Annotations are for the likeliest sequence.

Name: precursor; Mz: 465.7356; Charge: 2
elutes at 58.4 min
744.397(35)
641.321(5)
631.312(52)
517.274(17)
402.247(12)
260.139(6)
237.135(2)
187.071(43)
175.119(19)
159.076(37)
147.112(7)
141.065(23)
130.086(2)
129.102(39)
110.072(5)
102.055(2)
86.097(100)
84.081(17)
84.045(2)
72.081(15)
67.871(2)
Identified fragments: 175.119: y1 +R, 402.247: y3 +NL, 517.274: y4 +D, 631.312: y5 +N, 744.397: y6 +L, 187.071: b2 +GE, 159.076: a2, 84.045: immonium E-H2O, 86.097: immonium L/I, 102.055: immonium E
Plausible peptides:
1. GELNDNLR (confident)
PTMs: none | Chemical formula: C37H63N13O15 | Monoisotopic mass: 929.4567 Da | Mass error: -0.0 ppm | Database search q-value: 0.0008 | Measured neutral mass: 929.457 Da | Residues whose order the peaks leave open: G1-E2, N6-L7

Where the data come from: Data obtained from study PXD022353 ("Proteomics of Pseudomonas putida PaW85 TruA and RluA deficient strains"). Derived from Pseudomonas putida KT2440. Conditions of this sample: strain: PaW85 (KT2440 isogenic); material: whole cells; genotype: truA deletion; medium: M9 glucose + casamino acids; time: mid-log phase. Digestion: trypsin. The data come from LTQ Orbitrap XL.